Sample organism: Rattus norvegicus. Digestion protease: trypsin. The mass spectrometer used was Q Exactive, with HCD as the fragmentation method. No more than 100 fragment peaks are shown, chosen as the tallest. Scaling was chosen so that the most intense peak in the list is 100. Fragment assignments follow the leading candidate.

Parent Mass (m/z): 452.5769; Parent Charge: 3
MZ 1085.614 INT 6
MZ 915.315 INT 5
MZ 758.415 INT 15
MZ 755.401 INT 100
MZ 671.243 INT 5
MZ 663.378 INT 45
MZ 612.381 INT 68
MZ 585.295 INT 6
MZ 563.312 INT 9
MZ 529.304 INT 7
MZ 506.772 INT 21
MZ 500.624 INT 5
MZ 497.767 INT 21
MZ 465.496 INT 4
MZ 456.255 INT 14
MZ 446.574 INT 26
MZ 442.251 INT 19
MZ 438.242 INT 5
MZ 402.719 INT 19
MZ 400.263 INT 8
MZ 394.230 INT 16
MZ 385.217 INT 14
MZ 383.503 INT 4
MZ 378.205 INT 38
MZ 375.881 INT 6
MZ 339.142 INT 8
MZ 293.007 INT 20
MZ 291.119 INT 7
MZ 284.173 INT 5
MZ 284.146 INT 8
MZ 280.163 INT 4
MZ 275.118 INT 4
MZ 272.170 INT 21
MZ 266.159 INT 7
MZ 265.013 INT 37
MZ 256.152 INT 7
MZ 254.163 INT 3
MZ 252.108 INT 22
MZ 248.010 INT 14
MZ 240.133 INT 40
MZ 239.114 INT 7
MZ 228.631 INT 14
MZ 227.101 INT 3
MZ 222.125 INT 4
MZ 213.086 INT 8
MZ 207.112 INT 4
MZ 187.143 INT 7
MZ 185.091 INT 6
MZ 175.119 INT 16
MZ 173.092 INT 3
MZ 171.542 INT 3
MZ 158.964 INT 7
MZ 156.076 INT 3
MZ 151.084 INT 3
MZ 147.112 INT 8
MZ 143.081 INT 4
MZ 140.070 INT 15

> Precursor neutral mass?
It is 1354.709 Da, since (m/z − 1.00728) × 3 gives that value.

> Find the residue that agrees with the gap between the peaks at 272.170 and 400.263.
With a residue mass of 128.095, lysine (K) matches the gap of 128.093.

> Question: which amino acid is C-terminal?
R (arginine).

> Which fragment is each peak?
175.119 [y(1)], 213.086 [b(2)-18], 256.152 [y(4)-18(2+)], 272.170 [y(2)], 375.881 [y(9)(3+)], 378.205 [y(6)(2+)], 400.263 [y(3)], 442.251 [y(7)(2+)], 446.574 [parent-18(3+)], 497.767 [y(8)-18(2+)], 506.772 [y(8)(2+)], 529.304 [y(4)], 563.312 [y(9)(2+)], 755.401 [y(6)]

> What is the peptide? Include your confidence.
1. ETIEKPEEKPR, probability 99%